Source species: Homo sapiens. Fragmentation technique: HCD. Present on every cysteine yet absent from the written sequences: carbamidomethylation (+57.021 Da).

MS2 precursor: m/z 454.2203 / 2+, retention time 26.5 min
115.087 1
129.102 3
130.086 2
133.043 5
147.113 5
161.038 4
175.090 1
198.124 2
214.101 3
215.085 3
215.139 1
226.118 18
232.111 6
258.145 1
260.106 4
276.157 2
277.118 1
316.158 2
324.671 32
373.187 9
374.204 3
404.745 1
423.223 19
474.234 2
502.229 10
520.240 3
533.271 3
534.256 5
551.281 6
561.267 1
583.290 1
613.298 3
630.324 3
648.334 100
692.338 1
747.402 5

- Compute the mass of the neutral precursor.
  The value is 906.426 Da, the product of (m/z − 1.00728) and 2.

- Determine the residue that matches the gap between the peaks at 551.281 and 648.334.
  The match is proline (P): gap 97.053, residue mass 97.053.

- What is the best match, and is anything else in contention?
  CVPQFEK [0.99]

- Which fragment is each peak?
  129.102 → y1-18
130.086 → y1-17
133.043 → a1
147.113 → y1
198.124 → int PQ-28
226.118 → int PQ
232.111 → a2
258.145 → y2-18
260.106 → b2
276.157 → y2
277.118 → int FE
316.158 → y5-17(2+)
324.671 → y5(2+)
373.187 → int PQF
374.204 → y6(2+)
423.223 → y3
502.229 → int PQFE
533.271 → y4-18
534.256 → y4-17
551.281 → y4
630.324 → y5-18
648.334 → y5
747.402 → y6